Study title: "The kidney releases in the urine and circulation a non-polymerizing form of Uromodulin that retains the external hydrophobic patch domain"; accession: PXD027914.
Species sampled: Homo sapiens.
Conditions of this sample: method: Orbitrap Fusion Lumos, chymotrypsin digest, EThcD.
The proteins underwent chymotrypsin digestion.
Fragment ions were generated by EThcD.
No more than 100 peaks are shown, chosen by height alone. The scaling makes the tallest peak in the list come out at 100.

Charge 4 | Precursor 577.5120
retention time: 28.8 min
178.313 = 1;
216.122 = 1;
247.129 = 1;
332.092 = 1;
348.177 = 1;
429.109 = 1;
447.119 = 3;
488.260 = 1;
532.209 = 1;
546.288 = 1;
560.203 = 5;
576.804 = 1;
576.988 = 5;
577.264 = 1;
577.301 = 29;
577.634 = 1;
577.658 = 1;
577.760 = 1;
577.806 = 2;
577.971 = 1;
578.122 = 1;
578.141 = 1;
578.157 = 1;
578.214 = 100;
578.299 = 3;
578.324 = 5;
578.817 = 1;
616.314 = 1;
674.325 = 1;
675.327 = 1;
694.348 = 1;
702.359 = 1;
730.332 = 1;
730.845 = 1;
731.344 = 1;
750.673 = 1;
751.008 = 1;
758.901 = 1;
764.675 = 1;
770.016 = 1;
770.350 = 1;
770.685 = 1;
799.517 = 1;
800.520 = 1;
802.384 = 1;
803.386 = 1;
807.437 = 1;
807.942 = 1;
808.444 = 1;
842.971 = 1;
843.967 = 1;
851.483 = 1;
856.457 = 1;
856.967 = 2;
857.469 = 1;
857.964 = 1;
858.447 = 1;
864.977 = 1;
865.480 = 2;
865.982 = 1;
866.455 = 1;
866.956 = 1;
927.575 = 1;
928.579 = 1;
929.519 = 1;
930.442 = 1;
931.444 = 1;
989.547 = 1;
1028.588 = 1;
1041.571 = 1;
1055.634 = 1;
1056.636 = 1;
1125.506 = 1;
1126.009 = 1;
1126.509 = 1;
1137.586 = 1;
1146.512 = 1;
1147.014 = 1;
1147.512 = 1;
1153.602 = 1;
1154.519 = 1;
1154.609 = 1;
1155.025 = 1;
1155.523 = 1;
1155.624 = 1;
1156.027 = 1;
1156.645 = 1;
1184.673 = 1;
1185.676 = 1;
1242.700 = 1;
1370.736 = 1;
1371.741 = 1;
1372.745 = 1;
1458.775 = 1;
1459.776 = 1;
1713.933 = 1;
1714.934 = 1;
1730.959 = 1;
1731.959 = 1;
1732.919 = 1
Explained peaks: 730.332 is c6; 730.845 is c13^2+; 578.214 is z5+H; 731.344 is c13^2+ iso1
Peptide matches:
#1 SC(+57.02)QVTHEGSTVEKTVAPTEC(+57.02)S	90%
Chemical formula: C92H151N27O38S2; Theoretical neutral mass: 2306.0155 Da; Precursor mass error: +1.5 ppm; Explained intensity: 54%; Observed mass: 2306.019 Da